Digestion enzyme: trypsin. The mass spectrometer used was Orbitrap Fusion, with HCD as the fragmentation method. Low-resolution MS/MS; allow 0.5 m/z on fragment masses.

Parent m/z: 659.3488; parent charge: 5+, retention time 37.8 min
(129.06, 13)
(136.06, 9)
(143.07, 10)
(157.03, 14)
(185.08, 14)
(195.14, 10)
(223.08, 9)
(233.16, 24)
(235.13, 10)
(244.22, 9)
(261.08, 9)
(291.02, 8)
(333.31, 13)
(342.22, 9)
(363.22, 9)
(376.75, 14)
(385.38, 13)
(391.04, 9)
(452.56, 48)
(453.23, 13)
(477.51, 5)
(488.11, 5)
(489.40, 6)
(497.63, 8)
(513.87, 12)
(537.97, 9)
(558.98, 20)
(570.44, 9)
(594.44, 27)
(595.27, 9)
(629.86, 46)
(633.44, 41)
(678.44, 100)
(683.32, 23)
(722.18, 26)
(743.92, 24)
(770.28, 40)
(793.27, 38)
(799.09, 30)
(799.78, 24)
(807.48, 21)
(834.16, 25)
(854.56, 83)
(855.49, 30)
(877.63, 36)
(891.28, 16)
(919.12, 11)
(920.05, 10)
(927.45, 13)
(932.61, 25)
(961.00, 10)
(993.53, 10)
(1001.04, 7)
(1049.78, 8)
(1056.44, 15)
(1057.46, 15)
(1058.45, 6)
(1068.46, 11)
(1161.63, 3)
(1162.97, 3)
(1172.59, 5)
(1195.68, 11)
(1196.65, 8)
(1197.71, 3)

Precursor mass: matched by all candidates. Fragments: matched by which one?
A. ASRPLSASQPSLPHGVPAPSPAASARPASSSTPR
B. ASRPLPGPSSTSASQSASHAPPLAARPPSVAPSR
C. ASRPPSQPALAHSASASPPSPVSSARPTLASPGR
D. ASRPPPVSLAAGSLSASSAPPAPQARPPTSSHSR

Answer: A

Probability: 0.99
Ions assigned: 558.98 [y11(2+)], 629.86 [y13(2+)], 678.44 [y14(2+)], 537.97 [y17(3+)], 854.56 [y18(2+)], 932.61 [y20(2+)], 1001.04 [y21(2+)], 1049.78 [y22(2+)], 799.09 [y25(3+)], 683.32 [b7], 342.22 [b7(2+)], 770.28 [b8], 1195.68 [b12], 743.92 [b15(2+)], 877.63 [b18(2+)], 157.03 [y1-H2O], 594.44 [y12(2+) or b6-H2O], 793.27 [b16(2+) or y25-H2O(3+)], 1196.65 [b12 isotope]